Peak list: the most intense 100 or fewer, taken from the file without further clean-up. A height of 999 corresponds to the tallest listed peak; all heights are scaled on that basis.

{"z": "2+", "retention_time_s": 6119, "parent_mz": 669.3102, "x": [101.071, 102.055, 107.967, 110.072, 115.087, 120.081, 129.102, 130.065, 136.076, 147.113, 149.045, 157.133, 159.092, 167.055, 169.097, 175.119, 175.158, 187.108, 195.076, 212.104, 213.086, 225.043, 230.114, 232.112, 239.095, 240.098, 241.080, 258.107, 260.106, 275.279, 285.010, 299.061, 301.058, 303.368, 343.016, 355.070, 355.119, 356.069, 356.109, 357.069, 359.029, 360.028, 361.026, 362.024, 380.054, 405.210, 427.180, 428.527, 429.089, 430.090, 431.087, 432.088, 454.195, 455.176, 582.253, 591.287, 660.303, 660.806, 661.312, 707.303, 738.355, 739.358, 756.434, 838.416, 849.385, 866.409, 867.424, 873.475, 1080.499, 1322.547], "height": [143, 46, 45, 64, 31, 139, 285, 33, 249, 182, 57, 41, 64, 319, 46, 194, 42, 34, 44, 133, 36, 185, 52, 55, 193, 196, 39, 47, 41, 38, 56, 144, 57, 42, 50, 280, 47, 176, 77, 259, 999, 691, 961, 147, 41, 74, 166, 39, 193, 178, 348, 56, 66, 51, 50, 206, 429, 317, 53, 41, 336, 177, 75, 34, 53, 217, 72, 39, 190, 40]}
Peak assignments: a1 = 101.071 | imm E = 102.055 | imm F = 120.081 | imm W = 159.092 | y1 = 175.119 | a2 = 230.114 | b2-18 = 240.098 | b2-17 = 241.080 | b2 = 258.107 | b3-18 = 355.119 | b3-17 = 356.109 | y3 = 405.210 | b4-18 = 454.195 | b4-17 = 455.176 | b5-18 = 582.253 | y4 = 591.287 | parent-18^2+ = 660.303 | parent-18^2+ iso1 = 660.806 | parent-18^2+ iso2 = 661.312 | y5 = 738.355 | y5 iso1 = 739.358 | y6-17 = 849.385 | y6 = 866.409 | y8 = 1080.499
Proposed peptide: QEDVQFWTER
Confidence: 99%
Mods: none
Share of listed intensity explained: 31%
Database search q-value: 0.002
Species: Mus musculus
Precursor neutral mass: 1336.606 Da

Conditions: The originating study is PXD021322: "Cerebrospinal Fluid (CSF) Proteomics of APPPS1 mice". Sample origin: Mus musculus. The study explores proteome changes in the cerebrospinal fluid of APPPS1 transgenic mice, a model of β-amyloidosis, across age and disease. The aim is to relate cerebrospinal fluid protein changes to disease-state microglia signatures. Proteins were digested with trypsin. Fragment spectra were generated by HCD and measured on Q Exactive.